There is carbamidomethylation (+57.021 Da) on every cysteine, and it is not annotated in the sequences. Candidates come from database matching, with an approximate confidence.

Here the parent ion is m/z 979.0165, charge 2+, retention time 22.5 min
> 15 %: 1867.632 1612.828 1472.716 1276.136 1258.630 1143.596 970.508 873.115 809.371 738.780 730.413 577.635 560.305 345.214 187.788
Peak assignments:
y3 345.214
y6 560.305
y8 730.413
y12 1143.596
y13 1258.630
y15 1472.716
b16 1612.828
parent-NH3^2 970.508
First choice: KDLKDVDDANIGLAGSPTK
Confidence: 90%
Modifications: none
Elemental formula: C83H141N23O31
Calculated mass: 1956.0164 Da
Precursor mass error: +1.1 ppm
Intensity explained: 66%
Bonds covered: 6 of 18
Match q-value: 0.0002
Source protein: Electron transfer flavoprotein small subunit (ANACAC_00252, B0M9N0)
Residues whose order the peaks leave open: K1-K4, D5-V6, D8-I11, G12-L13, A14-S16, P17-K19

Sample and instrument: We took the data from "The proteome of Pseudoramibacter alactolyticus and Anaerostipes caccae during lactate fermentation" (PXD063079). Species in the dataset: Anaerostipes caccae and Pseudoramibacter alactolyticus. Conditions of this sample: material: cells; time: mid-exponential phase. Protease for the digest: trypsin. Mass spectrometer Q Exactive, fragmentation HCD.